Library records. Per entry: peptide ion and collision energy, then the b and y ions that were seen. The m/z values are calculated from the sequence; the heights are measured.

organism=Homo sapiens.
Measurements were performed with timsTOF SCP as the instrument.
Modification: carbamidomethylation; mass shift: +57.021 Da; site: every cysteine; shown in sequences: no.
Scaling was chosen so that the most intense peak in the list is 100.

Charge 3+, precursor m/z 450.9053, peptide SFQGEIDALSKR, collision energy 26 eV
[287.687, 66%] "y5++"
[303.214, 43%] "y2"
[345.201, 54%] "y6++"
[390.246, 37%] "y3"
[401.743, 100%] "y7++"
[420.188, 22%] "b4"
[494.775, 55%] "y9++"
[503.330, 48%] "y4"
[558.804, 50%] "y10++"
[574.367, 38%] "y5"
[689.394, 71%] "y6"
[777.341, 25%] "b7"
[802.478, 46%] "y7"
[988.542, 52%] "y9"

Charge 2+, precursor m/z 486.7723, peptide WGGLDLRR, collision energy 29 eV
[244.108, 58%] "b2"
[331.220, 76%] "y2"
[444.304, 23%] "y3"
[529.241, 31%] "b5"
[559.331, 49%] "y4"
[672.415, 29%] "y5"
[729.437, 48%] "y6"
[786.458, 100%] "y7"
[798.426, 41%] "b7"

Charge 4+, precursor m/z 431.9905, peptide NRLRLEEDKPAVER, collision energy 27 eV
[270.672, 35%] "b4++"
[271.151, 21%] "b2"
[286.164, 43%] "y5++"
[304.162, 33%] "y2"
[350.211, 27%] "y6++"
[384.235, 21%] "b3"
[391.735, 37%] "b6++"
[403.230, 31%] "y3"
[456.257, 33%] "b7++"
[474.267, 100%] "y4"
[513.770, 47%] "b8++"
[571.320, 36%] "y5"
[577.817, 18%] "b9++"
[626.344, 11%] "b10++"

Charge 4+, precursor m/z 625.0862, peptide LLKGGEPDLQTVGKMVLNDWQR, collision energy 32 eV
[303.178, 41%] "y2"
[348.208, 100%] "b7++"
[405.721, 60%] "b8++"
[412.292, 26%] "b4"
[462.263, 69%] "b9++"
[489.257, 32%] "y3"
[595.311, 6%] "y9++"
[598.356, 64%] "b6"
[604.284, 38%] "y4"
[623.822, 31%] "y10++"
[626.351, 31%] "b12++"
[673.356, 6%] "y11++"
[695.409, 11%] "b7"
[718.327, 32%] "y5"
[723.880, 38%] "y12++"
[784.429, 57%] "b15++"
[810.436, 25%] "b8"
[831.411, 45%] "y6"
[923.520, 14%] "b9"
[930.479, 35%] "y7"
[1061.520, 8%] "y8"
[1246.636, 7%] "y10"

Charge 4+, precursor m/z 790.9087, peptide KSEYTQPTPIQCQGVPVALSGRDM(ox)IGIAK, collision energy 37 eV
[218.150, 43%] "y2"
[345.177, 74%] "b3"
[382.205, 41%] "y7++"
[388.255, 52%] "y4"
[417.703, 47%] "b7++"
[468.227, 69%] "b8++"
[501.340, 21%] "y5"
[508.240, 65%] "b4"
[516.753, 70%] "b9++"
[532.282, 83%] "y10++"
[588.824, 63%] "y11++"
[609.288, 18%] "b5"
[624.342, 9%] "y12++"
[722.403, 100%] "y14++"
[737.346, 72%] "b6"
[763.402, 42%] "y7"
[771.937, 53%] "y15++"
[781.369, 38%] "b13++"
[800.448, 78%] "y16++"
[809.880, 38%] "b14++"
[859.414, 55%] "b15++"
[864.477, 52%] "y17++"
[919.503, 46%] "y8"
[935.447, 18%] "b8"
[944.493, 79%] "y18++"
[1008.522, 28%] "y19++"
[1145.584, 21%] "b10"
[1176.641, 34%] "y11"
[1247.678, 34%] "y12"

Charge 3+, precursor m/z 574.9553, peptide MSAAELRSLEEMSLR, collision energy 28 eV
[290.117, 24%] "b3"
[375.235, 23%] "y3"
[506.276, 31%] "y4"
[560.793, 78%] "y9++"
[617.335, 100%] "y10++"
[635.318, 34%] "y5"
[681.856, 43%] "y11++"
[717.375, 41%] "y12++"
[752.893, 55%] "y13++"
[764.361, 45%] "y6"
[796.409, 14%] "y14++"
[877.445, 40%] "y7"
[964.477, 36%] "y8"